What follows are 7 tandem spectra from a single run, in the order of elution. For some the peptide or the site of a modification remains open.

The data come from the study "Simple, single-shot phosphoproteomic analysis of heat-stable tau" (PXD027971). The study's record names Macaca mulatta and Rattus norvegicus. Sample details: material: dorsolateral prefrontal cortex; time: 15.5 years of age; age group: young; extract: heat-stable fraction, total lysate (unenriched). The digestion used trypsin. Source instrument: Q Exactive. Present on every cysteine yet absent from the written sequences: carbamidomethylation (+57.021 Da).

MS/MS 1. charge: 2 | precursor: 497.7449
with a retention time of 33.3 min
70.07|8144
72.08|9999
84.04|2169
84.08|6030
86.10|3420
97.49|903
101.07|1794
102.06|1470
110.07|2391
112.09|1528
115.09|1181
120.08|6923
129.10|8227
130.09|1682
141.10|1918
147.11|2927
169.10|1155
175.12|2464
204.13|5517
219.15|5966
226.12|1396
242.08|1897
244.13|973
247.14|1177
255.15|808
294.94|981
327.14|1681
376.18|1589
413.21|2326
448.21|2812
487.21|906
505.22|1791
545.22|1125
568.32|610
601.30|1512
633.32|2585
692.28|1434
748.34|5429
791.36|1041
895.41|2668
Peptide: VFDKEGDGK
Reliability: 0.99
Modified residues: none
Precursor error: -1.5 ppm
Share of listed intensity explained: 66%
Ion assignments:
70.07|8144 "unknown"
72.08|9999 "imm. V"
84.04|2169 "imm. E-18"
84.08|6030 "imm. K-17"
86.10|3420 "unknown"
97.49|903 "unknown"
101.07|1794 "unknown"
102.06|1470 "imm. E"
110.07|2391 "unknown"
112.09|1528 "unknown"
115.09|1181 "unknown"
120.08|6923 "imm. F"
129.10|8227 "y1-18"
130.09|1682 "y1-17"
141.10|1918 "unknown"
147.11|2927 "y1"
169.10|1155 "unknown"
175.12|2464 "unknown"
204.13|5517 "y2"
219.15|5966 "a2"
226.12|1396 "unknown"
242.08|1897 "unknown"
244.13|973 "internal-DK"
247.14|1177 "b2"
255.15|808 "unknown"
294.94|981 "unknown"
327.14|1681 "unknown"
376.18|1589 "y4"
413.21|2326 "unknown"
448.21|2812 "y8(2+)"
487.21|906 "y5-18"
505.22|1791 "y5"
545.22|1125 "unknown"
568.32|610 "unknown"
601.30|1512 "b5-18"
633.32|2585 "y6"
692.28|1434 "unknown"
748.34|5429 "y7"
791.36|1041 "b7"
895.41|2668 "y8"

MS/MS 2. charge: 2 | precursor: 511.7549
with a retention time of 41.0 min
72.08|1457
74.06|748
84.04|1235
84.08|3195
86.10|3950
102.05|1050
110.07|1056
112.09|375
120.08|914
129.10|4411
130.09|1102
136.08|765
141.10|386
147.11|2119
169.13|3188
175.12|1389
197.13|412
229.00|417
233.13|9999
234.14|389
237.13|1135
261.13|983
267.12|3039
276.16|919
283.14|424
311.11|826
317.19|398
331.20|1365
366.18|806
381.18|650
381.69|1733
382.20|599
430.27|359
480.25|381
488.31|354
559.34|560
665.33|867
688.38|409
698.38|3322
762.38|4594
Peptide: M[Oxidation]LPGQVM[Oxidation]SK
Reliability: 0.98
Modified residues: oxidation on M1 and oxidation on M7
Precursor error: +1.6 ppm
Share of listed intensity explained: 66%
Ion assignments:
72.08|1457 "imm. V"
74.06|748 "unknown"
84.04|1235 "imm. Q-17"
84.08|3195 "imm. K-17"
86.10|3950 "imm. L/I"
102.05|1050 "unknown"
110.07|1056 "unknown"
112.09|375 "unknown"
120.08|914 "unknown"
129.10|4411 "y1-18"
130.09|1102 "y1-17"
136.08|765 "unknown"
141.10|386 "unknown"
147.11|2119 "y1"
169.13|3188 "unknown"
175.12|1389 "unknown"
197.13|412 "b2-64"
229.00|417 "unknown"
233.13|9999 "a2"
234.14|389 "unknown"
237.13|1135 "unknown"
261.13|983 "b2"
267.12|3039 "unknown"
276.16|919 "unknown"
283.14|424 "internal-PGQ"
311.11|826 "unknown"
317.19|398 "unknown"
331.20|1365 "unknown"
366.18|806 "unknown"
381.18|650 "y3"
381.69|1733 "y7(2+)"
382.20|599 "unknown"
430.27|359 "unknown"
480.25|381 "y4"
488.31|354 "unknown"
559.34|560 "unknown"
665.33|867 "y6"
688.38|409 "unknown"
698.38|3322 "y7-64"
762.38|4594 "y7"

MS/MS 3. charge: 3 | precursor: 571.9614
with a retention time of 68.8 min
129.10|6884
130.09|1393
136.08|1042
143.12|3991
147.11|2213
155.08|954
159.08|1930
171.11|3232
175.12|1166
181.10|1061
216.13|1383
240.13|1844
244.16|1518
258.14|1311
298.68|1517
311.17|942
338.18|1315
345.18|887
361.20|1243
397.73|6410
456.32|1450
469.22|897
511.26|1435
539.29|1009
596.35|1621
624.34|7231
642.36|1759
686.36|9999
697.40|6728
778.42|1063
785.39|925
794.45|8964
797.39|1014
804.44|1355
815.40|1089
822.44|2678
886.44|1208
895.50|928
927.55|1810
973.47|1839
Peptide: SRTPS[Phospho]LPTPPAREPK
Reliability: 0.65
Competing matches: SRTPSLPT[Phospho]PPAREPK (confidence 0.15); S[Phospho]RTPSLPTPPAREPK (confidence 0.10); SRT[Phospho]PSLPTPPAREPK (confidence 0.05)
Ion assignments (best match):
129.10|6884 "y1-18"
130.09|1393 "y1-17"
136.08|1042 "unknown"
143.12|3991 "unknown"
147.11|2213 "y1"
155.08|954 "unknown"
159.08|1930 "unknown"
171.11|3232 "unknown"
175.12|1166 "unknown"
181.10|1061 "unknown"
216.13|1383 "unknown"
240.13|1844 "unknown"
244.16|1518 "y2"
258.14|1311 "unknown"
298.68|1517 "unknown"
311.17|942 "unknown"
338.18|1315 "unknown"
345.18|887 "unknown"
361.20|1243 "b7-98(2+)"
397.73|6410 "y7(2+)"
456.32|1450 "unknown"
469.22|897 "unknown"
511.26|1435 "b5-98"
539.29|1009 "unknown"
596.35|1621 "unknown"
624.34|7231 "b6-98"
642.36|1759 "unknown"
686.36|9999 "unknown"
697.40|6728 "y6"
778.42|1063 "unknown"
785.39|925 "unknown"
794.45|8964 "y7"
797.39|1014 "unknown"
804.44|1355 "unknown"
815.40|1089 "unknown"
822.44|2678 "b8-98"
886.44|1208 "unknown"
895.50|928 "y8"
927.55|1810 "unknown"
973.47|1839 "unknown"

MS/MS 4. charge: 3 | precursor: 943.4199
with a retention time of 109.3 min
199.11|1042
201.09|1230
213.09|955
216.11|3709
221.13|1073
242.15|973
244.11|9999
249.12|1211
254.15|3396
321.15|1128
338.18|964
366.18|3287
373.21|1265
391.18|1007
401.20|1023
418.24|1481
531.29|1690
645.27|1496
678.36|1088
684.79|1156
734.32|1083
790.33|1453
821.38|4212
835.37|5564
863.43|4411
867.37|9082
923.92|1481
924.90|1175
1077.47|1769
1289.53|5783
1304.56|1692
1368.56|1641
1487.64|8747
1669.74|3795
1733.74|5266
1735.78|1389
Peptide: GWFTSGSSTALPGPNPSTM[Oxidation]DSGSGDKDR
Reliability: 0.90
Modified residues: oxidation on M19
Precursor error: +0.8 ppm
Share of listed intensity explained: 58%
Ion assignments:
199.11|1042 "unknown"
201.09|1230 "unknown"
213.09|955 "unknown"
216.11|3709 "a2"
221.13|1073 "internal-FT-28"
242.15|973 "unknown"
244.11|9999 "b2"
249.12|1211 "internal-FT"
254.15|3396 "unknown"
321.15|1128 "unknown"
338.18|964 "unknown"
366.18|3287 "internal-PGPN"
373.21|1265 "internal-STAL"
391.18|1007 "b3"
401.20|1023 "unknown"
418.24|1481 "y3"
531.29|1690 "unknown"
645.27|1496 "unknown"
678.36|1088 "unknown"
684.79|1156 "y13(2+)"
734.32|1083 "unknown"
790.33|1453 "y15(2+)"
821.38|4212 "y8"
835.37|5564 "y17-64(2+)"
863.43|4411 "unknown"
867.37|9082 "y17(2+)"
923.92|1481 "y18(2+)"
924.90|1175 "unknown"
1077.47|1769 "unknown"
1289.53|5783 "unknown"
1304.56|1692 "unknown"
1368.56|1641 "y13"
1487.64|8747 "unknown"
1669.74|3795 "y17-64"
1733.74|5266 "y17"
1735.78|1389 "unknown"

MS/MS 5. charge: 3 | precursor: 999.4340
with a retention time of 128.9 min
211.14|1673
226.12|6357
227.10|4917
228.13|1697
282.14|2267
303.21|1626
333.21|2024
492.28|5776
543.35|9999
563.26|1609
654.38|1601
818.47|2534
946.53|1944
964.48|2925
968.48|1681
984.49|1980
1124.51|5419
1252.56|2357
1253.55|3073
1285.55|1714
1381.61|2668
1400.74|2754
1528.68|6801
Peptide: TTPQYM[Oxidation]ENMEQVFEQCQQFEEKR
Reliability: 0.50
Competing matches: TTPQYMENM[Oxidation]EQVFEQCQQFEEKR (confidence 0.35)
Ion assignments (best match):
211.14|1673 "unknown"
226.12|6357 "unknown"
227.10|4917 "unknown"
228.13|1697 "unknown"
282.14|2267 "b3-18"
303.21|1626 "y2"
333.21|2024 "unknown"
492.28|5776 "unknown"
543.35|9999 "unknown"
563.26|1609 "unknown"
654.38|1601 "unknown"
818.47|2534 "unknown"
946.53|1944 "unknown"
964.48|2925 "y7"
968.48|1681 "unknown"
984.49|1980 "unknown"
1124.51|5419 "y8"
1252.56|2357 "y9"
1253.55|3073 "unknown"
1285.55|1714 "unknown"
1381.61|2668 "y10"
1400.74|2754 "unknown"
1528.68|6801 "y11"
Likely interfering peptide: VQPPSPLPSSIDSNSSPEEVQFQPIVSK (3+), giving b2 228.13, y3 333.21, y5 543.35, y7 818.47, y8 946.53, y12 1400.74

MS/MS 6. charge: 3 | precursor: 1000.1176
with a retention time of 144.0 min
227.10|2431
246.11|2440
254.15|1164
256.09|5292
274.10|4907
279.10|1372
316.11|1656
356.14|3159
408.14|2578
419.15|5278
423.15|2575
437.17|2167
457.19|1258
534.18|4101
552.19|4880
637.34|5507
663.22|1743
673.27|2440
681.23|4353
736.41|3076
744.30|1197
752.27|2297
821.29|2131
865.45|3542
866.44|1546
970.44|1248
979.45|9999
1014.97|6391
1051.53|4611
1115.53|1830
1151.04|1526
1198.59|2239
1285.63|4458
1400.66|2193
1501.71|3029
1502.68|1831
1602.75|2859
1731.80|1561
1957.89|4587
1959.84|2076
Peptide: [Acetyl]-MSVTYDDSVGVEVSSDSFWEVGNYKR
Reliability: 0.90
Modified residues: acetylation on the N-terminus
Precursor error: -1.0 ppm
Share of listed intensity explained: 22%
Ion assignments:
227.10|2431 "unknown"
246.11|2440 "unknown"
254.15|1164 "unknown"
256.09|5292 "unknown"
274.10|4907 "unknown"
279.10|1372 "unknown"
316.11|1656 "unknown"
356.14|3159 "unknown"
408.14|2578 "unknown"
419.15|5278 "unknown"
423.15|2575 "unknown"
437.17|2167 "internal-SDSF"
457.19|1258 "unknown"
534.18|4101 "unknown"
552.19|4880 "unknown"
637.34|5507 "y5"
663.22|1743 "unknown"
673.27|2440 "unknown"
681.23|4353 "unknown"
736.41|3076 "y6"
744.30|1197 "unknown"
752.27|2297 "unknown"
821.29|2131 "unknown"
865.45|3542 "y7"
866.44|1546 "unknown"
970.44|1248 "unknown"
979.45|9999 "unknown"
1014.97|6391 "unknown"
1051.53|4611 "y8"
1115.53|1830 "unknown"
1151.04|1526 "unknown"
1198.59|2239 "y9"
1285.63|4458 "y10"
1400.66|2193 "y11"
1501.71|3029 "unknown"
1502.68|1831 "unknown"
1602.75|2859 "unknown"
1731.80|1561 "unknown"
1957.89|4587 "unknown"
1959.84|2076 "unknown"

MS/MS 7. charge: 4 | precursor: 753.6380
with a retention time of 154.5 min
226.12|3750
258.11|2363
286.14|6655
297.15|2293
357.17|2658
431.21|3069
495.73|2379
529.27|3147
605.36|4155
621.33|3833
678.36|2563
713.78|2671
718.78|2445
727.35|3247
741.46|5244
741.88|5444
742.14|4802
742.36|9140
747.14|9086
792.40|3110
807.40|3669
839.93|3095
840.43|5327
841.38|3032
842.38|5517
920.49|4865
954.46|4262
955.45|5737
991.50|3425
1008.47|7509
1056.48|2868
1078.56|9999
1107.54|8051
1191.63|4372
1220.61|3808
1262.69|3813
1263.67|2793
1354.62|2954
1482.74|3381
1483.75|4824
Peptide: VADALTLAVGHVDDM[Oxidation]PQALSALSDLHAHK
Reliability: 0.90
Modified residues: oxidation on M15
Precursor error: +1.6 ppm
Share of listed intensity explained: 26%
Ion assignments:
226.12|3750 "unknown"
258.11|2363 "internal-ADA"
286.14|6655 "b3"
297.15|2293 "internal-PQA"
357.17|2658 "b4"
431.21|3069 "unknown"
495.73|2379 "unknown"
529.27|3147 "unknown"
605.36|4155 "y5"
621.33|3833 "unknown"
678.36|2563 "unknown"
713.78|2671 "unknown"
718.78|2445 "unknown"
727.35|3247 "unknown"
741.46|5244 "unknown"
741.88|5444 "unknown"
742.14|4802 "unknown"
742.36|9140 "unknown"
747.14|9086 "unknown"
792.40|3110 "unknown"
807.40|3669 "y7"
839.93|3095 "unknown"
840.43|5327 "unknown"
841.38|3032 "unknown"
842.38|5517 "unknown"
920.49|4865 "y8"
954.46|4262 "unknown"
955.45|5737 "unknown"
991.50|3425 "unknown"
1008.47|7509 "unknown"
1056.48|2868 "unknown"
1078.56|9999 "y10"
1107.54|8051 "unknown"
1191.63|4372 "y11"
1220.61|3808 "unknown"
1262.69|3813 "b13"
1263.67|2793 "unknown"
1354.62|2954 "unknown"
1482.74|3381 "unknown"
1483.75|4824 "unknown"